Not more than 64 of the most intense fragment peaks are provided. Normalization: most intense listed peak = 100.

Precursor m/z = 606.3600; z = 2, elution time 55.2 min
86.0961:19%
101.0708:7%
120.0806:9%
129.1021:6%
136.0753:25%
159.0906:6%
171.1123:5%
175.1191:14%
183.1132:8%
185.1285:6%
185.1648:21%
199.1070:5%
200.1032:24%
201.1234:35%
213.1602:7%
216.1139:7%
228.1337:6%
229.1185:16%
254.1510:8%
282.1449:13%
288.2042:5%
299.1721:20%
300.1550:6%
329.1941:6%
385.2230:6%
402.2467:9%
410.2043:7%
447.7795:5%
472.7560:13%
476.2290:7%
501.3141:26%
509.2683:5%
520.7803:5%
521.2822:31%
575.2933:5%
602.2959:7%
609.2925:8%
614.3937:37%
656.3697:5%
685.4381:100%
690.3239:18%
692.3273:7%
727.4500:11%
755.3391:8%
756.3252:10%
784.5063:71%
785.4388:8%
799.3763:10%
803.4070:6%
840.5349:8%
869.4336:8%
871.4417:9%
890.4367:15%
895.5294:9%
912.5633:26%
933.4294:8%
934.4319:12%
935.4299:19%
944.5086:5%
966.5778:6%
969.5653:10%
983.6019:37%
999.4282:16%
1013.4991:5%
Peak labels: 86.0961 imm. L/I; 101.0708 imm. Q; 171.1123 int(VA); 175.1191 y(1); 185.1285 int(AI); 185.1648 int(IV-CO); 200.1032 int(AQ); 201.1234 a(2); 213.1602 int(IV); 228.1337 int(QV); 229.1185 b(2); 282.1449 b(3)-H2O; 299.1721 int(VAQ); 300.1550 b(3); 385.2230 y(3)-NH3; 402.2467 y(3); 410.2043 b(4)-H2O; 501.3141 y(4); 509.2683 b(5)-H2O; 614.3937 y(5); 685.4381 y(6); 784.5063 y(7); 895.5294 y(8)-NH3; 912.5633 y(8); 966.5778 y(9)-NH3; 983.6019 y(9)
Top candidate: EVAQVAIVQVR, firm
Modifications: none | Molecular formula: C53H94N16O16 | Theoretical neutral mass: 1210.7034 Da | Precursor mass error: +1.7 ppm | Matched intensity: 59% | Bond coverage: 8 of 10 | Precursor neutral mass: 1210.705 Da | Order not fixed by the main ion series: E1-V2, Q9-V10

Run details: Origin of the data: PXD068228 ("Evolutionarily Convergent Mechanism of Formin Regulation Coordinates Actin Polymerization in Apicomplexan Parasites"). Biological source: Toxoplasma gondii ME49. Recorded for this sample: strain: ME49; extract: in-gel tryptic digest. The protein sample was treated with trypsin for digestion. The instrument used was Orbitrap Eclipse.